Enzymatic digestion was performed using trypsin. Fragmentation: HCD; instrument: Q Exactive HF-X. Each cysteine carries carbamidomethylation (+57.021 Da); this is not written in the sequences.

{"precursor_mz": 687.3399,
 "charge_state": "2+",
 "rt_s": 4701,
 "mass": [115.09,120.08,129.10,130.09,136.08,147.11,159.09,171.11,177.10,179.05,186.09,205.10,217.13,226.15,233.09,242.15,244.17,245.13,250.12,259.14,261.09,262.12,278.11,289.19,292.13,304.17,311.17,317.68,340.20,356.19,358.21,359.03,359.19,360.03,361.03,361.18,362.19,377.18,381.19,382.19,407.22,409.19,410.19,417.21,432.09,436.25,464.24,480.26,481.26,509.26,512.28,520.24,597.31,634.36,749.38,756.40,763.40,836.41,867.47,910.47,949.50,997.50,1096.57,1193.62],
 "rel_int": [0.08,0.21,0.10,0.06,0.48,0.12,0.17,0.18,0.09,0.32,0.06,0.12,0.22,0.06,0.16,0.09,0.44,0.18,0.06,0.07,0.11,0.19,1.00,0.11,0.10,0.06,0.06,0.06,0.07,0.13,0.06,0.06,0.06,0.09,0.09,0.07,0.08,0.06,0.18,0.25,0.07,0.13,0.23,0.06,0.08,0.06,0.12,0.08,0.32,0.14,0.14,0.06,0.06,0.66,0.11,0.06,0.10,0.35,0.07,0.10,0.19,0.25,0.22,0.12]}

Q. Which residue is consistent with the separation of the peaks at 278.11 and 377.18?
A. The distance between the peaks is 99.07, which fits the residue mass of valine (V), 99.07.

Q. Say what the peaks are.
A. 147.11 is y(1)+, 244.17 is y(2)+, 359.19 is y(3)+, 763.40 is y(6)+, 910.47 is y(7)+, 997.50 is y(8)+, 1096.57 is y(9)+, 278.11 is b(2)+, 377.18 is b(3)+, 129.10 is y(1)-H2O+, 130.09 is y(1)-NH3+, 226.15 is y(2)-H2O+, 261.09 is b(2)-NH3+, 250.12 is a(2)+, 520.24 is int(YQID), 120.08 is F immonium, 136.08 is Y immonium

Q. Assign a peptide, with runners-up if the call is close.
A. YNVSFYQIDPK
How sure: confident

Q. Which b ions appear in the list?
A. b2 and b3.

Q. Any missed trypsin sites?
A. None.

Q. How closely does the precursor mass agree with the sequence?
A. The calculated m/z equals 687.3404; accordingly, the error equals -0.8 ppm.

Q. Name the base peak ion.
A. Peak at m/z 278.11, assigned b(2)+: the first 2 residues (YN), charge 1+.